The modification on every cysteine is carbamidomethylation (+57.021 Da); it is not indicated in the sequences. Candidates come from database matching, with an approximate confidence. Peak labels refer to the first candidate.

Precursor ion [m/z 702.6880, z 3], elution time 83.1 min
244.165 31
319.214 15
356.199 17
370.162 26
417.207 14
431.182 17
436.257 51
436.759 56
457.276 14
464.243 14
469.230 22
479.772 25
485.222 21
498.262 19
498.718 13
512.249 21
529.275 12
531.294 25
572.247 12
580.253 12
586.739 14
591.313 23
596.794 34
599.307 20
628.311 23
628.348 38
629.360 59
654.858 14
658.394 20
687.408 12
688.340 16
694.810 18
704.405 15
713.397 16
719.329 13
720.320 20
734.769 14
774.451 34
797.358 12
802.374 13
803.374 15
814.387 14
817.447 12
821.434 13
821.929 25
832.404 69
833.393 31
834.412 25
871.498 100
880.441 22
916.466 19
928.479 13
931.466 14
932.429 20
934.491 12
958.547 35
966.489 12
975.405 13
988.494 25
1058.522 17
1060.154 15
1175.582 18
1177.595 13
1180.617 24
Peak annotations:
244.165,y2
457.276,y4
774.451,y7
871.498,y8
436.257,y8++
958.547,y9
479.772,y9++
1175.582,y11
719.329,b7
832.404,b8
931.466,b9
988.494,b10
814.387,b8-H2O
529.275,int. PGFLN
628.348,int. PGFLNV
436.759,y8++ M+1
Peptide: LSFPGGCLVGCSPGFLNVPK (prob. 0.90)
Modifications: only the fixed ones | Calculated monoisotopic mass: 2105.0438 Da | Mass error: -0.8 ppm | Matched intensity: 38% | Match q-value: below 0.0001 | Observed mass: 2105.042 Da

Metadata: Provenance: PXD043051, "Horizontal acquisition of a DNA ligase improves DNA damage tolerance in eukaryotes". The sample originates from Adineta vaga. Recorded for this sample: material: whole animal soluble protein extract. The sample was digested using trypsin. Spectra from timsTOF Pro.